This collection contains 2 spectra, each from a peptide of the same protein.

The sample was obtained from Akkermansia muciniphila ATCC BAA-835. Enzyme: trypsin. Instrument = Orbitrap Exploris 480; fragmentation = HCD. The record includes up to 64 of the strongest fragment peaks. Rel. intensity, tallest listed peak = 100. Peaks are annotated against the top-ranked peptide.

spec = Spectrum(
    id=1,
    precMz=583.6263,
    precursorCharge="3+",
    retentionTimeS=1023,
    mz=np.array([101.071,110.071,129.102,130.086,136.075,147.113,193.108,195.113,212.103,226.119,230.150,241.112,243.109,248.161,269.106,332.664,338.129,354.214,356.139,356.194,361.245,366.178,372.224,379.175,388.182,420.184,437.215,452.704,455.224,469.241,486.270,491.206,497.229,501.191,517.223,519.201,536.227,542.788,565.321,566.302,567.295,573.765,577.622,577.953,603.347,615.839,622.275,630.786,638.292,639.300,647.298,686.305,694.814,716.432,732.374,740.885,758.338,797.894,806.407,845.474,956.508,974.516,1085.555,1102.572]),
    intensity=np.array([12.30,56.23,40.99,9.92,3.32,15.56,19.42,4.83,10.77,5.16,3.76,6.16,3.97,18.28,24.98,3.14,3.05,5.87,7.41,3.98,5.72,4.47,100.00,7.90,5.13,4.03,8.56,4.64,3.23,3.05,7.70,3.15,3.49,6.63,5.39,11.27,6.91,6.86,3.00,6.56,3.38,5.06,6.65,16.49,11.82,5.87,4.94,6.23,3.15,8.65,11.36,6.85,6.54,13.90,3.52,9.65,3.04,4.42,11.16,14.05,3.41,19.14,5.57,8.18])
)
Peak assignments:
mz,ion
147.113,y(1)+
248.161,y(2)+
361.245,y(3)+
603.347,y(5)+
716.432,y(6)+
845.474,y(7)+
974.516,y(8)+
1102.572,y(9)+
615.839,y(10)++
740.885,y(12)++
806.407,y(13)++
269.106,b(2)+
356.139,b(3)+
519.201,b(4)+
647.298,b(5)+
388.182,b(6)++
452.704,b(7)++
517.223,b(8)++
573.765,b(9)++
630.786,b(10)++
694.814,b(11)++
129.102,y(1)-H2O+
130.086,y(1)-NH3+
230.150,y(2)-H2O+
956.508,y(8)-H2O+
1085.555,y(9)-NH3+
542.788,y(9)-H2O++
732.374,y(12)-NH3++
797.894,y(13)-NH3++
338.129,b(3)-H2O+
501.191,b(4)-H2O+
758.338,b(6)-NH3+
379.175,b(6)-H2O++
622.275,b(10)-NH3++
686.305,b(11)-NH3++
241.112,a(2)+
491.206,a(4)+
577.622,p-H2O+++
577.953,p-NH3+++
243.109,internal NQ
356.194,internal LNQ
101.071,Imm-Q
110.071,Imm-H
136.075,Imm-Y
Sequences that fit:
- HMSYKQEELNQLTK [secure, 99%]

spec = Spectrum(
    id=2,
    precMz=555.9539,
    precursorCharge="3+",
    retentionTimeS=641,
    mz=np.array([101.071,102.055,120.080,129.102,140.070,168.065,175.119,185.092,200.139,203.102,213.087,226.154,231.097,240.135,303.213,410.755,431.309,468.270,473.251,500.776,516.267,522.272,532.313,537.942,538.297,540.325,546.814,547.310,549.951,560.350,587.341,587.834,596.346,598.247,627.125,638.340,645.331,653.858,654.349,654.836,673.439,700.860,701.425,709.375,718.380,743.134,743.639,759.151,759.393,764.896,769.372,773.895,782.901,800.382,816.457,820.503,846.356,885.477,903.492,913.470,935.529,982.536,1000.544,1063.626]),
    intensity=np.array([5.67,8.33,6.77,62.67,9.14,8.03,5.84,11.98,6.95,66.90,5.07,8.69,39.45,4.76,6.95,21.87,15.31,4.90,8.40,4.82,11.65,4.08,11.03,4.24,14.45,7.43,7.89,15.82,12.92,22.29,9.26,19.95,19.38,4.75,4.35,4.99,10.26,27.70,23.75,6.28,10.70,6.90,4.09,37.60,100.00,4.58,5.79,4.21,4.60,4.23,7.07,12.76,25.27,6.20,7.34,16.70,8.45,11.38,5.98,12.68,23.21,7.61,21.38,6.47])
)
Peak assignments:
mz,ion
303.213,y(2)+
431.309,y(3)+
560.350,y(4)+
673.439,y(5)+
820.503,y(6)+
410.755,y(6)++
935.529,y(7)+
468.270,y(7)++
1063.626,y(8)+
532.313,y(8)++
596.346,y(9)++
653.858,y(10)++
718.380,y(11)++
782.901,y(12)++
522.272,y(12)+++
231.097,b(2)+
129.102,y(1)-H2O+
587.341,y(9)-H2O++
587.834,y(9)-NH3++
709.375,y(11)-H2O++
773.895,y(12)-H2O++
213.087,b(2)-H2O+
203.102,a(2)+
549.951,p-H2O+++
101.071,Imm-Q
102.055,Imm-E
120.080,Imm-F
Sequences that fit:
- TEEDQKDFLEKRK [secure, 99%]

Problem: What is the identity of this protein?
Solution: HlyD family efflux transporter periplasmic adaptor subunit (Amuc_0694, B2UPZ6).

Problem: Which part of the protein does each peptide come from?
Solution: TEEDQKDFLEKRK (122-134), HMSYKQEELNQLTK (151-164).

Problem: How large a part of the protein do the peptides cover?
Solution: Coverage = 27/394 residues = 7%.